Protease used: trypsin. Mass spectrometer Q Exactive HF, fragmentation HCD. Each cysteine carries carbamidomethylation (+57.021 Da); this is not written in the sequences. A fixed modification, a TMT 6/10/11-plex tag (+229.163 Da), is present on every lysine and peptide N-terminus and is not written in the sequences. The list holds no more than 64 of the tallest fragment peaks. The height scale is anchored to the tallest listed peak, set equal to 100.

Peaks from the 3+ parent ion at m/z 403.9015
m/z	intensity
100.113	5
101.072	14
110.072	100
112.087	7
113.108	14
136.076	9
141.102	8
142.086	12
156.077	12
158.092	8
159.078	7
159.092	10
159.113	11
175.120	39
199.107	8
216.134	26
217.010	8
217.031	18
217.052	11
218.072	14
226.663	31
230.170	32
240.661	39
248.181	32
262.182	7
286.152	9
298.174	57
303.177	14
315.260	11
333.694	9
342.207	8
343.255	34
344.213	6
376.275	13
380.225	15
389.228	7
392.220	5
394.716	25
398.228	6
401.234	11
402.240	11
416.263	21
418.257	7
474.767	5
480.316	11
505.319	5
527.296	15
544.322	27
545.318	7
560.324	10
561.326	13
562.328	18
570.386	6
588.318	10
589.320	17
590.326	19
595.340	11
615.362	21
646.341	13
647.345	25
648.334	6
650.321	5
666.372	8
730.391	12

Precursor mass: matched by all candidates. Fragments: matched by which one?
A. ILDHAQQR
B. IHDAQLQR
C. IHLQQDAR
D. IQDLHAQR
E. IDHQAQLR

B
Matching b and y ions: 3 for A, 13 for B, 5 for C, 3 for D and 6 for E.

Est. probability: 99%
Peak assignments: 175.120 = y1 | 303.177 = y2 | 416.263 = y3 | 544.322 = y4 | 615.362 = y5 | 730.391 = y6 | 343.255 = b1 | 480.316 = b2 | 240.661 = b2(2+) | 595.340 = b3 | 298.174 = b3(2+) | 666.372 = b4 | 333.694 = b4(2+) | 158.092 = y1-17 | 286.152 = y2-17 | 527.296 = y4-17 | 315.260 = a1 | 398.228 = precursor-17(3+) | 101.072 = imm Q | 110.072 = imm H | 112.087 = imm R-17 | 230.170 = tag ion